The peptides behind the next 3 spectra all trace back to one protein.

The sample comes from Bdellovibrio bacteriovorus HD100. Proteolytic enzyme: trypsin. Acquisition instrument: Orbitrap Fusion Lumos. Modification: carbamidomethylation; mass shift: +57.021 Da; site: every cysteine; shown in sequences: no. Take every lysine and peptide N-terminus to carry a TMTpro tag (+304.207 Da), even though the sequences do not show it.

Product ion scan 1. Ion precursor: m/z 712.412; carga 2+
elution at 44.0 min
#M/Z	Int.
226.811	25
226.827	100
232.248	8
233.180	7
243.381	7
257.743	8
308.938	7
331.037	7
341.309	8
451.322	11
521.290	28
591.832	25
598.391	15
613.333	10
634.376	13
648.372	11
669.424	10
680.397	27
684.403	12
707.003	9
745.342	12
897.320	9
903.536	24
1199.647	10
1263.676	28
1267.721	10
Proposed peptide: TDPHAFK
Reliability: 95%
Annotated peaks:
- 521.29: b2
- 903.54: y5
- 598.39: y2
- 451.32: y1
- 669.42: y3

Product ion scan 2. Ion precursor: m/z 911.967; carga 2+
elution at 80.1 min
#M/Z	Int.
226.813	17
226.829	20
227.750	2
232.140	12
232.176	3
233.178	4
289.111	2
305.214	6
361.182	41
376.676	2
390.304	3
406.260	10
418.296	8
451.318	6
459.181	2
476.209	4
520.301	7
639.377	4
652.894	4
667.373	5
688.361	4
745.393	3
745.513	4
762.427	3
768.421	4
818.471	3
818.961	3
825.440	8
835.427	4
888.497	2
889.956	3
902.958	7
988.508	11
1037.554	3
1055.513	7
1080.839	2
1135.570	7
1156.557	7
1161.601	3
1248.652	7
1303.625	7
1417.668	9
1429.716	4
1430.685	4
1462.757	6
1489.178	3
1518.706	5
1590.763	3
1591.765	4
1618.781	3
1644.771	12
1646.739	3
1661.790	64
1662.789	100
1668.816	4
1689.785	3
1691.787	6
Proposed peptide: TNFTGYFLVDEGR
Reliability: 99%
Annotated peaks:
- 361.18: y3
- 232.14: y2
- 988.51: b6
- 406.26: b1
- 1417.67: y12
- 825.44: b5
- 1303.63: y11
- 1156.56: y10
- 520.30: b2
- 1135.57: b7
- 1248.65: b8
- 1055.51: y9
- 902.96: p-H2O 2+
- 1462.76: b10
- 305.21: tag ion
- 667.37: b3
- 639.38: a3
- 768.42: b4
- 476.21: y4
- 835.43: y7
- 688.36: y6
- 459.18: y4-NH3

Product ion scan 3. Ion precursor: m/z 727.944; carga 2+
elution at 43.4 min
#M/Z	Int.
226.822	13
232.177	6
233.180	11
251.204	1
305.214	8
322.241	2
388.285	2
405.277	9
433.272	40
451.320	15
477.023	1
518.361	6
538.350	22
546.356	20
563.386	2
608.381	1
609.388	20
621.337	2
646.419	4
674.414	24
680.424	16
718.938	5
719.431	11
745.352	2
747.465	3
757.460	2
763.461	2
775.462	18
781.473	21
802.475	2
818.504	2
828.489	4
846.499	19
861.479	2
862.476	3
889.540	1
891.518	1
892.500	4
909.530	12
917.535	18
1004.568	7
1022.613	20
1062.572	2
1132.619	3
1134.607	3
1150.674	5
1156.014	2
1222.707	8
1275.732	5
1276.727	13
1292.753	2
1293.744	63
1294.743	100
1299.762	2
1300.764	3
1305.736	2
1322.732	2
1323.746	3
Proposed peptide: QLQTAASK
Reliability: 99%
Annotated peaks:
- 433.27: b1
- 674.41: b3
- 538.35: y2
- 781.47: y5
- 1022.61: y7
- 609.39: y3
- 546.36: b2
- 846.50: b5
- 917.54: b6
- 775.46: b4
- 680.42: y4
- 451.32: y1
- 909.53: y6
- 719.43: p-NH3 2+
- 405.28: a1
- 305.21: tag ion
- 1004.57: b7
- 518.36: a2
- 718.94: p-H2O 2+
- 892.50: y6-NH3
- 828.49: b5-H2O
- 646.42: a3
- 747.47: a4
- 763.46: y5-H2O
- 818.50: a5
- 891.52: y6-H2O
- 889.54: a6

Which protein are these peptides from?
YkuD domain-containing protein (Bd1176, Q6MNR2).

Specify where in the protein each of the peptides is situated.
QLQTAASK (129-136), TDPHAFK (181-187), TNFTGYFLVDEGR (448-460).

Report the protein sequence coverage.
5% of the sequence (28 out of 520 residues).